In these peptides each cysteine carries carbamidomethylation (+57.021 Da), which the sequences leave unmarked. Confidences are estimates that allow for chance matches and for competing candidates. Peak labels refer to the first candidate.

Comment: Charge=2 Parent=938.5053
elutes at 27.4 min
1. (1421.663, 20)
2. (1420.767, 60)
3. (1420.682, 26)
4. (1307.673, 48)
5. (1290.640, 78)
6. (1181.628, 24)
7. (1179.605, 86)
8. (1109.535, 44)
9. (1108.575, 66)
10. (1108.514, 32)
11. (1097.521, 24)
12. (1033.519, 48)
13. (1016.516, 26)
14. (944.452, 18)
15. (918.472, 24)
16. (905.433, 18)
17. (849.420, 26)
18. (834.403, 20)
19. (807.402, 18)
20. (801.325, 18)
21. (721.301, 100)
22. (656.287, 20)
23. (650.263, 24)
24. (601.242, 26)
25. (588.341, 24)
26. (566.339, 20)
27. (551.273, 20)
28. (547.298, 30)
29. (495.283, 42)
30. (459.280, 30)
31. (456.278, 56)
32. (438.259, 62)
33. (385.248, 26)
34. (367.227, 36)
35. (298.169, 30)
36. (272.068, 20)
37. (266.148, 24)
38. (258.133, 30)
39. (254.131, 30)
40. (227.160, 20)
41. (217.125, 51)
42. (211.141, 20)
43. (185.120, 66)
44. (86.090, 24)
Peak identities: 385.248 -> int. LASL | 456.278 -> b5 | 588.341 -> y5 | 1108.575 -> y9 | 1179.605 -> y10 | 1290.640 -> y11-NH3 | 1307.673 -> y11 | 1420.767 -> y12
Candidate sequences:
1. ALASLLQAPFFEEALQK 45%
2. ALASLIQAPFFEEALQK 45%
Leucine and isoleucine cannot be told apart here.
Precursor neutral mass: 1874.996 Da

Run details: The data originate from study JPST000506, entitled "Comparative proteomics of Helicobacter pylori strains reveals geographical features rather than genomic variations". Sample details: organism: Helicobacter pylori. Protease: trypsin.